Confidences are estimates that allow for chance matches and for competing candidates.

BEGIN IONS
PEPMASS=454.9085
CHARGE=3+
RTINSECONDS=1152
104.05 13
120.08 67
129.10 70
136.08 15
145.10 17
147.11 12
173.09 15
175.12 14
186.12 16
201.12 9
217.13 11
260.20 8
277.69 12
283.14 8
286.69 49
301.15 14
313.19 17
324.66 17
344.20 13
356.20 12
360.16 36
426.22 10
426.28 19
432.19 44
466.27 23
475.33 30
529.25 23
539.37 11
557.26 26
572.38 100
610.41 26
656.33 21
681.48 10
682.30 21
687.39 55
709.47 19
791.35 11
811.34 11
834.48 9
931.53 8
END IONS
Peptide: GKDMPFDPSKIK (0.99)
Formula: C61H99N15O18S
Calculated mass: 1361.7013 Da
Explained intensity: 62%
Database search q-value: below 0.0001
Organism: Nitratidesulfovibrio vulgaris
Neutral mass: 1361.704 Da
Explained peaks: 147.11 (y1), 260.20 (y2), 475.33 (y4), 572.38 (y5), 286.69 (y5 2+), 834.48 (y7), 931.53 (y8), 466.27 (y8 2+), 186.12 (b2), 301.15 (b3), 432.19 (b4), 529.25 (b5), 791.35 (b7), 129.10 (y1-H2O), 277.69 (y5-H2O 2+), 283.14 (b3-H2O), 313.19 (int(PSK)), 360.16 (int(PFD)), 104.05 (imm. M), 120.08 (imm. F)

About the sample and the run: Species listed for the study: Nitratidesulfovibrio vulgaris str. Hildenborough and Methanococcus maripaludis S2. Experimental condition: material: whole cells; medium: CCMA medium, anaerobic, 37 °C; time: stationary phase. The digestion used trypsin. MS instrument: Orbitrap Exploris 480 | fragmentation: HCD.